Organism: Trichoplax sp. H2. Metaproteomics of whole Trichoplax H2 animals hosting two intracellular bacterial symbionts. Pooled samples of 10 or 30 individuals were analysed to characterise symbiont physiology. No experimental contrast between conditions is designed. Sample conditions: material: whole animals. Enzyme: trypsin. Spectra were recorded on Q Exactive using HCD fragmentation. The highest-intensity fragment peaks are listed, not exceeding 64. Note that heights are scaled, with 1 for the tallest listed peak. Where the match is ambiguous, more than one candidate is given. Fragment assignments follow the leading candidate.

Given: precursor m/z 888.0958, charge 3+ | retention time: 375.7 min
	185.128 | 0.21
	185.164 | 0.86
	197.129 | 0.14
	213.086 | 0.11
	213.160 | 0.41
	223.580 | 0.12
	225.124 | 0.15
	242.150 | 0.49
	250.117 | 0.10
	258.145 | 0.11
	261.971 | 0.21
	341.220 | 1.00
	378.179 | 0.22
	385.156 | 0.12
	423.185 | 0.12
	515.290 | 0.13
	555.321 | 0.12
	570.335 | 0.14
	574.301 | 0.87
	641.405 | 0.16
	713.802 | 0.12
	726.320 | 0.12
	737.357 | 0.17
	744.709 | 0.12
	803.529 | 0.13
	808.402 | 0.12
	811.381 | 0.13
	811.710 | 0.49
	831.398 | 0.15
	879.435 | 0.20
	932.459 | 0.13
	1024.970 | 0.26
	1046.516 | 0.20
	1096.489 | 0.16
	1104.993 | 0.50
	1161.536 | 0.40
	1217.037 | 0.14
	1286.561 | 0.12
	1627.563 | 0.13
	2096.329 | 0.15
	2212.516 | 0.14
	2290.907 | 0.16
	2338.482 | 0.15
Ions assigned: 378.179 [y3]; 574.301 [y5]; 1046.516 [y9]; 831.398 [y14^2+]; 1024.970 [y17^2+]; 1104.993 [y18^2+]; 1161.536 [y19^2+]; 213.160 [b2]; 341.220 [b3]; 879.435 [y15-17^2+]; 1096.489 [y18-17^2+]; 1217.037 [y20-17^2+]; 185.164 [a2]; 197.129 [internal-PV]; 242.150 [internal-LQ]
Best match: VLQLC(+57.02)C(+57.02)NLSYDHIETELPVC(+57.02)AK
Est. probability: 0.90
Modifications: carbamidomethylation on C5, carbamidomethylation on C6 and carbamidomethylation on C20; Precursor error: +2.1 ppm; Bonds covered: 8 of 21; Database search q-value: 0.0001; Source protein: N-alpha-acetyltransferase 15, NatA auxiliary subunit (TRIADDRAFT_25871, B3RYH3); Protein positions: 769-790; Measured neutral mass: 2661.266 Da; Order taken from the database: V1-L2, C6-L8, S9-I13, E14-L17, P18-V19, C20-K22